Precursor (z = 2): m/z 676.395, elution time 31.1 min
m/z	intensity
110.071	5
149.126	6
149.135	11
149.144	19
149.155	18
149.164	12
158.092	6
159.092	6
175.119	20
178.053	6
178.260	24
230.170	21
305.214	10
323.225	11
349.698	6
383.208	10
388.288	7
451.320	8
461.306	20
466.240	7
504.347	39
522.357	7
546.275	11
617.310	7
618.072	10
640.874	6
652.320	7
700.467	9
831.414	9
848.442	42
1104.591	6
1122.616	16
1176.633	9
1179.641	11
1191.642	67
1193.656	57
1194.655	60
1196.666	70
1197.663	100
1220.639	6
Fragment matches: 158.092 (y1-NH3) | 159.092 (Imm-W) | 175.119 (y1) | 305.214 (tag ion) | 466.240 (y4) | 504.347 (b2) | 640.874 (y8++) | 652.320 (y5) | 700.467 (b4) | 831.414 (y7-NH3) | 848.442 (y7)
Interpretation: AK(tmtpro)PVWYAGR [almost certain, 99%]
Mods: a TMTpro tag on K2
Formula: C58[13C]7H99N15[15N]2O14
Explained intensity: 21%
Source protein: 2-oxoglutarate dehydrogenase complex component E1 (Ogdh, Q60597)
Species: Mus musculus
Neutral mass: 1350.775 Da

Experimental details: Taxon: Mus musculus. The sample: material: heart. The sample was digested using trypsin. Acquisition: HCD on Orbitrap Fusion Lumos.